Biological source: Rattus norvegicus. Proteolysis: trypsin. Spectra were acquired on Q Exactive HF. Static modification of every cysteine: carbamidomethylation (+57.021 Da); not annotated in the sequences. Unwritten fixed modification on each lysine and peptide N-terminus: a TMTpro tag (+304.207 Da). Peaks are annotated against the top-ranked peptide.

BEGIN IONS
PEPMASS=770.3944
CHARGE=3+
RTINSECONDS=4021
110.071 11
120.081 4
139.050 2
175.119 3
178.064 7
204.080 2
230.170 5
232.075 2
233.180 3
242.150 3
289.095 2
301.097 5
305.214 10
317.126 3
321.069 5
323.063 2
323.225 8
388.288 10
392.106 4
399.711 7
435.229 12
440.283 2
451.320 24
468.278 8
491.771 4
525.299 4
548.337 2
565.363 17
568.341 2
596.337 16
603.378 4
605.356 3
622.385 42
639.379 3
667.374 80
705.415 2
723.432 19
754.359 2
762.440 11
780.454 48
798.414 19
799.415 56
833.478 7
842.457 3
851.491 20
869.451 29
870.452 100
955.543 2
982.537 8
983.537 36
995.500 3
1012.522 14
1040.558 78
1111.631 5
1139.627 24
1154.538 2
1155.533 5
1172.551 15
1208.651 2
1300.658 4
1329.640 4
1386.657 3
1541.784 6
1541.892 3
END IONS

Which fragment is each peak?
{"y1 +K": 451.320, "y2 +N": 565.363, "y3 +G": 622.385, "y4 +T": 723.432, "y5 +G": 780.454, "y6 +A": 851.491, "b1 +Y": 468.278, "b2 +G": 525.299, "b3 +A": 596.337, "b4 +A": 667.374, "b5 +M": 798.414, "b6 +A": 869.451, "b7 +L": 982.537, "y2-NH3": 548.337, "y3-NH3": 605.356, "y4-H2O": 705.415, "y5-H2O": 762.440, "y6-H2O": 833.478, "a1": 440.283, "a3": 568.341, "a4": 639.379, "internal CA-CO": 204.080, "internal CA": 232.075, "internal ALG": 242.150, "internal CAG": 289.095, "internal GVC": 317.126, "internal CC": 321.069, "internal CCA": 392.106, "whole tag": 305.214}

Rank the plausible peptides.
1. YGAAMALGVCCAGTGNK: firm

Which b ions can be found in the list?
b1, b2, b3, b4, b5, b6 and b7.